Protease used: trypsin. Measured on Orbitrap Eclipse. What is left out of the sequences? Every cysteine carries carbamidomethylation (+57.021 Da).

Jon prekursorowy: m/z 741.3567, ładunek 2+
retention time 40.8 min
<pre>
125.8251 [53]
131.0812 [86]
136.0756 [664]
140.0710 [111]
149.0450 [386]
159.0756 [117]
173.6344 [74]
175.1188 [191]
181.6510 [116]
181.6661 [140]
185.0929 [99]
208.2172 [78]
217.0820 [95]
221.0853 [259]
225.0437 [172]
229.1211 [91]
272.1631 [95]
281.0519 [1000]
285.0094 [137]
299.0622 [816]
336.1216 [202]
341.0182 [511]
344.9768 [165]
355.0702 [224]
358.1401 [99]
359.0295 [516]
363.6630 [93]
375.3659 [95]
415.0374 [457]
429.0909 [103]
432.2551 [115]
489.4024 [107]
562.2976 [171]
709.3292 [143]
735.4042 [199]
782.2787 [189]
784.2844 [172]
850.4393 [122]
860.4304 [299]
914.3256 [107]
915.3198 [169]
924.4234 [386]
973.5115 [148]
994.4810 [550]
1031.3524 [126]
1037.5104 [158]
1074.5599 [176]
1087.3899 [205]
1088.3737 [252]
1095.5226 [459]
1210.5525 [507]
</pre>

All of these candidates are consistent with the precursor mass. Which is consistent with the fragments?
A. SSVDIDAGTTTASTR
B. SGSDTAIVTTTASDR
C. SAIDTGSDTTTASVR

C (SAIDTGSDTTTASVR).

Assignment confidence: 99%
Marked peaks:
131.08 → a2
159.08 → b2
175.12 → y1
272.16 → b3
432.26 → y4
735.40 → y7
850.44 → y8
994.48 → y10
1095.52 → y11
1210.55 → y12